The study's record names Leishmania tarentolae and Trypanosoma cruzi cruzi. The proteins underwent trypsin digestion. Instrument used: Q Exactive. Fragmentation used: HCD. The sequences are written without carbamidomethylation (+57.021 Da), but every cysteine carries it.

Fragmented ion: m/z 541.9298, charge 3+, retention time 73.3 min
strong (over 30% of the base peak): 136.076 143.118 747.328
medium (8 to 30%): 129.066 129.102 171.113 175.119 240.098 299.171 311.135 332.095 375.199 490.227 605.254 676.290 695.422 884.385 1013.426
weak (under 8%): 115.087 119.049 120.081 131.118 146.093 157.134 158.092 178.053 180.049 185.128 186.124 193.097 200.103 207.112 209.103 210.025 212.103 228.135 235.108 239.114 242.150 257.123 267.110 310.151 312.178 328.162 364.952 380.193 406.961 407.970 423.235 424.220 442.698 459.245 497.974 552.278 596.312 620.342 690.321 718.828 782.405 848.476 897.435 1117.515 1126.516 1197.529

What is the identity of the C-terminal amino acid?
R = arginine.

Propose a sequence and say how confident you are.
AVQQALEHAADDAER 99%

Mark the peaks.
ion	m/z
a2	143.12
y7	747.33
y1	175.12
b2	171.11
y6	676.29
y8	884.39
y3	375.20
y4	490.23
y9	1013.43
y5	605.25
b3	299.17
EH-CO internal	239.11
QQ internal	257.12
HA internal	209.10
VQ internal	228.14
y10	1126.52
EH internal	267.11
QQA internal	328.16
y13-NH3++	718.83
QA internal	200.10
AL internal	185.13
y8++	442.70
y1-NH3	158.09
AL-CO internal	157.13
LEH internal	380.19